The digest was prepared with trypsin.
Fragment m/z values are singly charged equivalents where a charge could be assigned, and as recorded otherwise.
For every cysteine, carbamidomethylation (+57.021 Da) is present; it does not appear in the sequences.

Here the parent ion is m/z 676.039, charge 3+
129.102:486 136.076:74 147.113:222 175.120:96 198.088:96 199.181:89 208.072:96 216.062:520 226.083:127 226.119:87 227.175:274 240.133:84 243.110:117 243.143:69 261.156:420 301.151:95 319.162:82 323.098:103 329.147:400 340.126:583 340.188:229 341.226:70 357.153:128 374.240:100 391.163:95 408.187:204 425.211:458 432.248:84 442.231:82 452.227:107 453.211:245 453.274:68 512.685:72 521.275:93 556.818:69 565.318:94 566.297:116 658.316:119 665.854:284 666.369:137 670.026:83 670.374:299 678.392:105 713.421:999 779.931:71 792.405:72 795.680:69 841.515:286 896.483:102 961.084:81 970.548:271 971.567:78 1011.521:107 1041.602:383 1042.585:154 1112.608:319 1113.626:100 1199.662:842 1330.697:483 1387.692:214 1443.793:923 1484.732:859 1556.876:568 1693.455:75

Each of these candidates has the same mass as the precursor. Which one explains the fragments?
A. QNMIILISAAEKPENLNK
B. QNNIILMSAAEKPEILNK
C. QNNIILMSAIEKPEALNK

B

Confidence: 0.99
Assigned peaks: 129.102 = y1-H2O; 147.113 = y1; 199.181 = int. II-CO; 226.083 = b2-NH3; 227.175 = int. II; 243.110 = b2; 261.156 = y2; 340.126 = b3-NH3; 340.188 = int. PEI; 357.153 = b3; 374.240 = y3; 452.227 = b4-H2O; 453.211 = b4-NH3; 453.274 = int. PEIL; 556.818 = y10 2+; 565.318 = b5-H2O; 566.297 = b5-NH3; 665.854 = y12 2+; 670.026 = prec-H2O 3+; 670.374 = prec-NH3 3+; 678.392 = b6-H2O; 713.421 = y6; 841.515 = y7; 970.548 = y8; 1041.602 = y9; 1199.662 = y11; 1330.697 = y12; 1443.793 = y13; 1556.876 = y14